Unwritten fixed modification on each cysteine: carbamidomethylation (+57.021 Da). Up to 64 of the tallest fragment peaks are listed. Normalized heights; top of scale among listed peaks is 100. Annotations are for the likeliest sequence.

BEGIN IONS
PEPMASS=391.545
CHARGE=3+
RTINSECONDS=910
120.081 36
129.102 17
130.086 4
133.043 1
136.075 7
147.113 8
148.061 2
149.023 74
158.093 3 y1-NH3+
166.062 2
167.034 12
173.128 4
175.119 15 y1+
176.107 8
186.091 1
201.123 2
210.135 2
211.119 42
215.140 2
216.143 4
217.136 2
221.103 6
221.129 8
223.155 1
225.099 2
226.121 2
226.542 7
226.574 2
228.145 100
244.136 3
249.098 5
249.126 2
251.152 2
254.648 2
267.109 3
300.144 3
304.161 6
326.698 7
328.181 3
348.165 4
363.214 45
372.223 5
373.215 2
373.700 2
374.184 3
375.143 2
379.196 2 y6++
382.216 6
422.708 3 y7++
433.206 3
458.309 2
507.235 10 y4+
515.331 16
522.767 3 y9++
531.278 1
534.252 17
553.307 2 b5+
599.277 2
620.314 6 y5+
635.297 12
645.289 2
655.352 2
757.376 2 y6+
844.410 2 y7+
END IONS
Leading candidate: KSLSHISNMR
Assignment confidence: 0.90
Calculated mass: 1171.6132 Da
Share of listed intensity explained: 8%
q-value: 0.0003
Species: Fervidobacterium changbaicum
Residues whose order the peaks leave open: S2-L3, S7-M9

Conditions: The sample material stems from Fervidobacterium changbaicum. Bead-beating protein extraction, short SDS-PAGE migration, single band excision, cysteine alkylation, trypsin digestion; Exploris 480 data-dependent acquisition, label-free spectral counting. Recorded for this sample: strain: CBS-1; genome: CP026721. The digest was prepared with trypsin. Instrument for these spectra: Orbitrap Exploris 480.